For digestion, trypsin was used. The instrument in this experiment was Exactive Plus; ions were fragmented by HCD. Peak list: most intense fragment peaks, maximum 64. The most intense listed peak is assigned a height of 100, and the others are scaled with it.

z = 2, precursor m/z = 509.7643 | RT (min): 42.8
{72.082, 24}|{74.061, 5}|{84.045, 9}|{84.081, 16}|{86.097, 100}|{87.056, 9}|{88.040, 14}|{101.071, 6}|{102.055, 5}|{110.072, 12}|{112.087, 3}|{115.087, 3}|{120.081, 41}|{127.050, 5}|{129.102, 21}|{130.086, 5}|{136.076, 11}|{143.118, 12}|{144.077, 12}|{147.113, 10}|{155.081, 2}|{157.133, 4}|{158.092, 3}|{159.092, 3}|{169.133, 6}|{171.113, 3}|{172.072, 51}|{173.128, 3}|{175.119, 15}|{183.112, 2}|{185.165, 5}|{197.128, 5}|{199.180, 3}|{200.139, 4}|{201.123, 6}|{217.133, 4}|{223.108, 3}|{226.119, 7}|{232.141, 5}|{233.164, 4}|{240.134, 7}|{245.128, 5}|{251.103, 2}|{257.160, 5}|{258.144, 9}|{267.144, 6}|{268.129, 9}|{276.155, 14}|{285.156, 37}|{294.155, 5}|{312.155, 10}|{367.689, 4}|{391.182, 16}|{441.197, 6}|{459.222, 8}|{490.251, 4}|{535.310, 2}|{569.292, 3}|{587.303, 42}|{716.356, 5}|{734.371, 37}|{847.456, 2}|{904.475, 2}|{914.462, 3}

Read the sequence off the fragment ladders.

The precursor's neutral mass is 1017.514 Da, given m/z 509.7643 and charge 2+.

Starting from water plus a proton (19.018), the y series reads from the C-terminus:
y1 147.113: +128.095 = K
y2 276.155: +129.042 = E
y3 391.182: +115.027 = D
y4 490.251: +99.069 = V
y5 587.303: +97.052 = P
y6 734.371: +147.068 = F
y7 847.456: +113.085 = L/I
y8 904.475: +57.019 = G
MH+ exceeds the last y ion by 114.05, corresponding to N

b ions read from the N-terminal end; the starting point is a proton (1.007):
b2 172.072: +171.065 = a gap that could be G + N
b3 285.156: +113.084 = L/I

For the matched peptide, NGIFPVDEK, the calculated mass is 1017.513 Da. Telling L from I takes more than these masses.

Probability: 0.99
Assigned peaks:
72.08: imm(V)
84.05: imm(E-H2O)
84.08: imm(K-NH3)
86.10: imm(L/I)
87.06: a1
88.04: imm(D)
102.06: imm(E)
120.08: imm(F)
129.10: y1-H2O
130.09: y1-NH3
143.12: int GI-CO
144.08: a2
147.11: y1
169.13: int PV-CO
171.11: int GI
172.07: b2
197.13: int PV
217.13: int FP-CO
245.13: int FP
257.16: a3
258.14: y2-H2O
267.14: b3-H2O
268.13: b3-NH3
276.16: y2
285.16: b3
294.16: y5(2+)
312.16: int PVD
367.69: y6(2+)
391.18: y3
441.20: int PVDE
459.22: int FPVD
490.25: y4
569.29: y5-H2O
587.30: y5
716.36: y6-H2O
734.37: y6
847.46: y7
904.48: y8